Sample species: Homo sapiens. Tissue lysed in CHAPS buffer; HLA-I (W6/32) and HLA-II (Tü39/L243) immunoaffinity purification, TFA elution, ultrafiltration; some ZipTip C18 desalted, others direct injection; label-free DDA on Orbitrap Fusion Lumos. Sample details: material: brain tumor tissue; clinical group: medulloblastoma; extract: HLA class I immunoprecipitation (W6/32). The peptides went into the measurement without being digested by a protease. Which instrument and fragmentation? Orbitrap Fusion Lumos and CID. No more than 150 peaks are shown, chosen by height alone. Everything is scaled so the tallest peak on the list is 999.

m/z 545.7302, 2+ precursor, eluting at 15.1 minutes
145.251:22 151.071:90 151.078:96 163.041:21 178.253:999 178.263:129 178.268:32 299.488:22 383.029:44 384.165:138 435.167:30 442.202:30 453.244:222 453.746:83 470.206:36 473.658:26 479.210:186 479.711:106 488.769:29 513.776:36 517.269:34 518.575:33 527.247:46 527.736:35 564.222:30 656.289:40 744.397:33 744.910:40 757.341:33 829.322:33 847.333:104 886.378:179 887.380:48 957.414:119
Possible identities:
1. KDPADETEAD - confident
Modifications: none
Monoisotopic mass: 1089.4462 Da
Backbone bonds with an ion: 6 of 9
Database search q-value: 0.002
Species: Homo sapiens
Observed mass: 1089.446 Da
Stretches of unproven order: K1-D2, P3-D5
Peak identities: y_4 = 435.167; b_9-H2O 2+ = 470.206; b_9 2+ = 479.210; b_9 2+ isotope = 479.711; b_5 = 527.247; y_5 = 564.222; b_6 = 656.289; b_7 = 757.341; y_8-H2O = 829.322; y_8 = 847.333; b_8 = 886.378; b_8 isotope = 887.380; b_9 = 957.414